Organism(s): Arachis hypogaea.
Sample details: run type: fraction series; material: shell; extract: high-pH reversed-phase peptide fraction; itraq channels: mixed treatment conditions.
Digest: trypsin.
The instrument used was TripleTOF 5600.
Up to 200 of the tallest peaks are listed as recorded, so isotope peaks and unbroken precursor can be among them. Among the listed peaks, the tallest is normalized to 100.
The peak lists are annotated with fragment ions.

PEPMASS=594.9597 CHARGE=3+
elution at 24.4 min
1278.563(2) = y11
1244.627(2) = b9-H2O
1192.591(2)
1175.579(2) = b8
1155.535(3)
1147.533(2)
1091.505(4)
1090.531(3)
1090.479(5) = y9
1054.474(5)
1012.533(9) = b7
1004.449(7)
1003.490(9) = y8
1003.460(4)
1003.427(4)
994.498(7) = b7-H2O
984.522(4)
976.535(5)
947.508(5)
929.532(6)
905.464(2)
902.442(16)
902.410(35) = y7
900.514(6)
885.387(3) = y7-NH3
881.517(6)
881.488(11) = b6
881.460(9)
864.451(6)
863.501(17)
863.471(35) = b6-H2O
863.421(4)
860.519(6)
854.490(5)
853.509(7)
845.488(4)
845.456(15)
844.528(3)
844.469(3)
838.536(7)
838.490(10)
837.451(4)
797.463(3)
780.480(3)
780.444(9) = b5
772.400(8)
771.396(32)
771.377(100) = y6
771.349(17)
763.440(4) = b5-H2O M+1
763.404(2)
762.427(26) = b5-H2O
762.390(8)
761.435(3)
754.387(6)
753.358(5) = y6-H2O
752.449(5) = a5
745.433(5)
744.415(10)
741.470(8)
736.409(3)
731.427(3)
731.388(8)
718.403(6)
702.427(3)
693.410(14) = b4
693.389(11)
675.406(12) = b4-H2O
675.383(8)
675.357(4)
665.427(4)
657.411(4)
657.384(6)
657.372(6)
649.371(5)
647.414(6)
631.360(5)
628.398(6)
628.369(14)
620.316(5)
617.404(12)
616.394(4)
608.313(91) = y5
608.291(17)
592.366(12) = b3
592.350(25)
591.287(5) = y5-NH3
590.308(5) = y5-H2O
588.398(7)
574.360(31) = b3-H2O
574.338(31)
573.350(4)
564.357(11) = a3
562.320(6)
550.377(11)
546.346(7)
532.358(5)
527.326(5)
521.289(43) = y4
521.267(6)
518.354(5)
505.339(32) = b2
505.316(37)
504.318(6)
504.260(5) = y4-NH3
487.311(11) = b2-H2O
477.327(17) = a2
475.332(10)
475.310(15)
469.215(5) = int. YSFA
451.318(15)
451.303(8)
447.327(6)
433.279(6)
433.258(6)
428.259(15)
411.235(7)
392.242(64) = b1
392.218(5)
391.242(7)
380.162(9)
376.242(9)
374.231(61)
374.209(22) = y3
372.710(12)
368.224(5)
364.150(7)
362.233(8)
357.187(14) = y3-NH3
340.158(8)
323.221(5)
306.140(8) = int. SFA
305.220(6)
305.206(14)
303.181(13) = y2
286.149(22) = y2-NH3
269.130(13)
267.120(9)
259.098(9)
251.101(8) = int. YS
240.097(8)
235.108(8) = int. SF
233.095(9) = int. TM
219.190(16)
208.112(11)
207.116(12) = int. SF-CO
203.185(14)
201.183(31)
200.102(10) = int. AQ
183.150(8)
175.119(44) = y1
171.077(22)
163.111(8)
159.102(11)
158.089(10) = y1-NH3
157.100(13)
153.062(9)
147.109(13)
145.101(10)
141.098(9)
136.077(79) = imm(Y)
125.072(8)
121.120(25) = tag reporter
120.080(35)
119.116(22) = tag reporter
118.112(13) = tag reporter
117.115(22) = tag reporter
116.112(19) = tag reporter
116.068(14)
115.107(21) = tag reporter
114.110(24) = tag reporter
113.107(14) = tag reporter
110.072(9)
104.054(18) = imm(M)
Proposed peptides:
  [iTRAQ8plex]-SLSTSTMYSFAQR 99%
Mods: an iTRAQ 8-plex tag on the N-terminus
Elemental formula: C70[13C]7H123N20[15N]O25S
Monoisotopic mass: 1781.8925 Da
Intensity explained: 49%
Backbone bonds with an ion: 12 of 12